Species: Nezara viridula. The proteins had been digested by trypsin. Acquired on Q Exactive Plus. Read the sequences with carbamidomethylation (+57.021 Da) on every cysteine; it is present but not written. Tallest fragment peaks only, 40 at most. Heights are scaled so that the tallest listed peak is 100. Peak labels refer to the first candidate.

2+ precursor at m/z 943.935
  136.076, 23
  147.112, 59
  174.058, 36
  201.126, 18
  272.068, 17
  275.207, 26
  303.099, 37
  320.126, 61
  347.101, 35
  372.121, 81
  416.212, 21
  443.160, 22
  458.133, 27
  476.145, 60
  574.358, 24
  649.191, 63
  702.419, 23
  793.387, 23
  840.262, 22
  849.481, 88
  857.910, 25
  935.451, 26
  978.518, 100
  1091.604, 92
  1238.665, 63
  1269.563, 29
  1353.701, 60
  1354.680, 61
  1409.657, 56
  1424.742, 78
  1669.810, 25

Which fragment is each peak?
147.112 [y(1) +K], 275.207 [y(2) +K], 574.358 [y(5) +DAL], 702.419 [y(6) +Q], 849.481 [y(7) +F], 978.518 [y(8) +E], 1091.604 [y(9) +L], 1238.665 [y(10) +F], 1353.701 [y(11) +D], 1424.742 [y(12) +A], 174.058 [b(1) +(+42.01)-M], 303.099 [b(2) +E], 649.191 [b(5) +CAD], 347.101 [int CAD], 476.145 [int ECAD]

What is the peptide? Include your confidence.
  (+42.01)-MECADFLEFQDALKK - 99%

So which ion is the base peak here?
m/z 978.518 is y(8): the last 8 residues (EFQDALKK), charge 1+.

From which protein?
Protein MIX23 (NEZAVI_LOCUS14698, A0A9P0MY95), residues 1 to 15.

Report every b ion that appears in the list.
b1, b2 and b5.